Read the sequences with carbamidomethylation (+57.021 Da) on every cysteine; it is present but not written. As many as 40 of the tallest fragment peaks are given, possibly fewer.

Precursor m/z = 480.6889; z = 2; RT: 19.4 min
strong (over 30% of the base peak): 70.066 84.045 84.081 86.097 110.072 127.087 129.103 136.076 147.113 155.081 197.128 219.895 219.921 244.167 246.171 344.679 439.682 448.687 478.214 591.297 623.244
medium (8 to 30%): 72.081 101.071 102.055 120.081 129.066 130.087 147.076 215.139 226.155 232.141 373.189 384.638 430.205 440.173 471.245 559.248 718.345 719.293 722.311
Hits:
* SSYEDM[+15.9949]GR (prob. 0.35)
* something else (prob. 0.65)
Identified fragments: 136.076 imm Y | 448.687 precursor-CH4SO++ | 84.045 imm E-H2O | 623.244 y5 | 147.076 a2 | 102.055 imm E | 232.141 y2 | 559.248 y5-CH4SO | 430.205 y4-CH4SO | 722.311 y6-CH4SO

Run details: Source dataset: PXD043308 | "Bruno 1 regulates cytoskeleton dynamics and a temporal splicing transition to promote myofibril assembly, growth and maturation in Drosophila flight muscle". This one is from Drosophila melanogaster. The sample: material: flight muscle. Protease for the digest: trypsin. Tandem mass spectra were obtained on Q Exactive HF by means of HCD fragmentation.